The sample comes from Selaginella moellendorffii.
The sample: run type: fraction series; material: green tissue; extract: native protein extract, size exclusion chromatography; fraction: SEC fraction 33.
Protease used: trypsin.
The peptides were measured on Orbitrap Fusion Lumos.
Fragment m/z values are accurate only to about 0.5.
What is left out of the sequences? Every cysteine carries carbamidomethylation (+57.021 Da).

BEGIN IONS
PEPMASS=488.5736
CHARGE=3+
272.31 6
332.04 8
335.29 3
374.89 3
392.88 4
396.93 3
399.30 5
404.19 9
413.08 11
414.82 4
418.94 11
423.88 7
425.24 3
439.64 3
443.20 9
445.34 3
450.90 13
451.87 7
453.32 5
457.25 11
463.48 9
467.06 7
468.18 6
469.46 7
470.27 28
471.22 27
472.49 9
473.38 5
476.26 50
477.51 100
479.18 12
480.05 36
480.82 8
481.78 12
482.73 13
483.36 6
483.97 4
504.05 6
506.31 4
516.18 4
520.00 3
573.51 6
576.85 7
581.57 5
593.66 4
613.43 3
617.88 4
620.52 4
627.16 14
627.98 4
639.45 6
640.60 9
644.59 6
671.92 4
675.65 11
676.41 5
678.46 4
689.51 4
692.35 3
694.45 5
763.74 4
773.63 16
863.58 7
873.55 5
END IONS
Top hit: NPTIHDFYGFPR
Confidence: 0.98
Chemical formula: C69H94N18O18
Backbone bonds with an ion: 6 of 11
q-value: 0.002
Measured neutral mass: 1462.699 Da
Ions assigned:
y2+	272.31
b7-H2O++	404.19
b7++	413.08
y4+	476.26
prec-H2O+++	482.73
y10++	627.16
y5+	639.45
y11++	675.65
b6+	678.46